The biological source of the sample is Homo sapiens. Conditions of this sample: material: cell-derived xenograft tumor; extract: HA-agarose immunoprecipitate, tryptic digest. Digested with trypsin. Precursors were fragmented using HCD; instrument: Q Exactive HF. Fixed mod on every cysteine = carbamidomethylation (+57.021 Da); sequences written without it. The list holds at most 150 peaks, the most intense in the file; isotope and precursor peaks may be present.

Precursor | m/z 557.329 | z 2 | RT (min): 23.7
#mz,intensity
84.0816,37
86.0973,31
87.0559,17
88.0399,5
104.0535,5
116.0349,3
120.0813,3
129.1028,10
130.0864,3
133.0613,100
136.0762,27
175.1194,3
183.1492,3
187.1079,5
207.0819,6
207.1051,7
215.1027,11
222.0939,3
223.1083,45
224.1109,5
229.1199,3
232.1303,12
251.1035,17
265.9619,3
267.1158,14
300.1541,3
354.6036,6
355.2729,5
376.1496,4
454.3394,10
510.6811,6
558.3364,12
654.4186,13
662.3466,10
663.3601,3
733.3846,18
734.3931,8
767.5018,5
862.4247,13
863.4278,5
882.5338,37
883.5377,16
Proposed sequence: KLLVEALDVN (high)
Explained intensity: 56% | Cleavages seen: 6 of 9 | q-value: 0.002 | Protein's organism: Homo sapiens | Neutral mass: 1112.643 Da | Termini: one end was not made by the enzyme
Ion assignments:
* 133.0613 = y1
* 232.1303 = y2
* 355.2729 = b3
* 454.3394 = b4
* 654.4186 = b6
* 767.5018 = b7
* 882.5338 = b8
* 116.0349 = y1-NH3
* 215.1027 = y2-NH3
* 229.1199 = internal-VE
* 300.1541 = internal-VEA
* 84.0816 = immonium K-NH3
* 86.0973 = immonium L/I
* 87.0559 = immonium N
* 88.0399 = immonium D
* 883.5377 = b8 isotope